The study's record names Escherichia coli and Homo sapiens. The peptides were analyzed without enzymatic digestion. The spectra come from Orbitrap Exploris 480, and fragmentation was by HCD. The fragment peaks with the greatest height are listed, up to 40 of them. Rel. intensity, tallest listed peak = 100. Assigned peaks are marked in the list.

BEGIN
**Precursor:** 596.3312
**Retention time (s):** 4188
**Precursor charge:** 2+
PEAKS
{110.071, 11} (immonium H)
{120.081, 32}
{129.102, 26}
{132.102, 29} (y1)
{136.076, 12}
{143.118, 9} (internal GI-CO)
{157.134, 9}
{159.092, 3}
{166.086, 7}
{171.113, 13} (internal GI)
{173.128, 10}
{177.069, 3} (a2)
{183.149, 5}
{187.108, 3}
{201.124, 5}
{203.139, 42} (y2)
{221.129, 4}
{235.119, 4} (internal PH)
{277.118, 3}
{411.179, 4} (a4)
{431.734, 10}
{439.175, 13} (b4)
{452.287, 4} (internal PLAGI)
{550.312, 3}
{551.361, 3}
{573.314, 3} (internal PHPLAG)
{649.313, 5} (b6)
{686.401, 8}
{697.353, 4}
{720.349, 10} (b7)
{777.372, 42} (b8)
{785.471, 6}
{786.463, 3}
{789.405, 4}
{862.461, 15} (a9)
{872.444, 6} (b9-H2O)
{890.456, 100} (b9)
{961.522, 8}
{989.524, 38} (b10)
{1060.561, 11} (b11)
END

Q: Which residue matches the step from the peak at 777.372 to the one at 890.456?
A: The peaks are 113.084 apart, matching leucine or isoleucine (L/I) with residue mass 113.084.

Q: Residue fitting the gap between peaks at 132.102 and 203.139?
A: Gap of 71.037 observed, consistent with residue mass 71.037 for alanine (A).

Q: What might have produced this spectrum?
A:
1. TCPHPLAGIVAL, confident

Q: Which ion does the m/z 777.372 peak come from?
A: The peak at m/z 777.372 is assigned to b8, which represents the first 8 residues (TCPHPLAG), charge 1+.

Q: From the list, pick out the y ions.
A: y1 and y2.

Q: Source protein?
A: Acyl-protein thioesterase 2 (LYPLA2, O95372, Homo sapiens), residues 134 to 145.

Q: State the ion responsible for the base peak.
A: m/z 890.456 is due to b9, that is, the first 9 residues (TCPHPLAGI), charge 1+.